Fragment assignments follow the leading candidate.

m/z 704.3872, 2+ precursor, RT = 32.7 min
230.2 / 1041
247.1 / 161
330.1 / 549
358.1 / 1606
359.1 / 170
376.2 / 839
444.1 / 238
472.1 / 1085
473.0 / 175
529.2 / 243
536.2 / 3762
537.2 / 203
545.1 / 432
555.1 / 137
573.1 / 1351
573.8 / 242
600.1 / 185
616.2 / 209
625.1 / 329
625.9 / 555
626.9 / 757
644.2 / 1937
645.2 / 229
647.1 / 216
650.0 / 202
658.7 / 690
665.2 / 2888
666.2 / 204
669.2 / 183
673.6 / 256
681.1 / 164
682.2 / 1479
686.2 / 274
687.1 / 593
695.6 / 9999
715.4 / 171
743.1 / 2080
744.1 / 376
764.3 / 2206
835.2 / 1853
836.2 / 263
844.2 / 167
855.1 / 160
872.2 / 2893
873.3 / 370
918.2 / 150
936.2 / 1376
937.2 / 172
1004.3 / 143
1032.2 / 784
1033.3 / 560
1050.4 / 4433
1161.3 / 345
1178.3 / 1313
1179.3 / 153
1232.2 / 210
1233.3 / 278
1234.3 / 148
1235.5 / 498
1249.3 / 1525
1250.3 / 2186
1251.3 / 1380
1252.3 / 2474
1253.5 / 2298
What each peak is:
376.2 y1 +K[+229.1629]
536.2 y2 +C[+57.0215]
665.2 y3 +E
764.3 y4 +V
835.2 y5 +A
936.2 y6 +T
1050.4 y7 +N
358.1 b1 +[+229.1629]-Q
472.1 b2 +N
573.1 b3 +T
644.2 b4 +A
743.1 b5 +V
872.2 b6 +E
647.1 y3-H2O
330.1 a1
444.1 a2
545.1 a3
616.2 a4
695.6 precursor-H2O 2+
473.0 b2 isotope
537.2 y2 isotope
645.2 b4 isotope
666.2 y3 isotope
744.1 b5 isotope
836.2 y5 isotope
873.3 b6 isotope
937.2 y6 isotope
Hits:
1) [+229.1629]-QNTAVEC[+57.0215]K[+229.1629], probability 99%
Calculated monoisotopic mass: 1406.7593 Da
Error: +0.4 ppm
Bonds covered: 7 of 7
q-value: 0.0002
Protein: S phase cyclin A-associated protein in the ER (Scaper, F8VQ70)
Position in protein: 65-72
Protein's organism: Mus musculus
Residues whose order the peaks leave open: none

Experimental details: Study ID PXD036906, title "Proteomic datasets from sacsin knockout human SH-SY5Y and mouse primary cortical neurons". The origin of the sample is Mus musculus. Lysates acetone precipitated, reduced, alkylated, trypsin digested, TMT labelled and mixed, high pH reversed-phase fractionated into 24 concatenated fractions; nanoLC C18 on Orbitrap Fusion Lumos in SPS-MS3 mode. Protease used: trypsin. Fragmentation was done with CID. Fragment m/z values are accurate only to about 0.5.